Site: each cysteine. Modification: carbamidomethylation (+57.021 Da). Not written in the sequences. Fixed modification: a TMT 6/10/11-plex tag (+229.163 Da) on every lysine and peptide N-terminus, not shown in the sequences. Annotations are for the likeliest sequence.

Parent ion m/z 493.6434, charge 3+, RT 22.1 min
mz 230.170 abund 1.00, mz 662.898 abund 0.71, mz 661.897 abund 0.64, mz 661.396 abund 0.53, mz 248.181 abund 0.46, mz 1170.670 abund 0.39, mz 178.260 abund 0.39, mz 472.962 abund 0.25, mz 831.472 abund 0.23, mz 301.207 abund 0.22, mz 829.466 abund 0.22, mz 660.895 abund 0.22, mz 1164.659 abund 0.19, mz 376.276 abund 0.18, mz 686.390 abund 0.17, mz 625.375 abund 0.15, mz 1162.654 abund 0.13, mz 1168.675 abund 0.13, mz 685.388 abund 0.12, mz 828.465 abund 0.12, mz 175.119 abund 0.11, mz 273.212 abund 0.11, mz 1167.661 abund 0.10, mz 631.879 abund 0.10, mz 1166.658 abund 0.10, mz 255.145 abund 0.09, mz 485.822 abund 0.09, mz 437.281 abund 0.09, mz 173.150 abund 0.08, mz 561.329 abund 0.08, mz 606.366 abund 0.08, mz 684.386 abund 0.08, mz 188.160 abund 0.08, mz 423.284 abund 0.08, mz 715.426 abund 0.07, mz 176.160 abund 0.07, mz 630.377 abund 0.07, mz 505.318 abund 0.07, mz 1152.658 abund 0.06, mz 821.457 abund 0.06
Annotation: 376.276 = y1; 505.318 = y2; 606.366 = y3; 821.457 = y5; 301.207 = b1; 437.281 = b4(2+); 273.212 = a1; 230.170 = whole tag
Proposed peptides:
* AKSQTEK	90%
Molecular formula: C56[13C]12H118N13[15N]3O19

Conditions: The sample was prepared from Cricetulus griseus. Recorded for this sample: tmt channels: CHO-K1-IgG cells, CHL-YN-IgG cells, lung tissue (triplicates); fraction: 12. Proteins were proteolysed with trypsin. Run on Orbitrap Fusion Lumos, fragmented with HCD.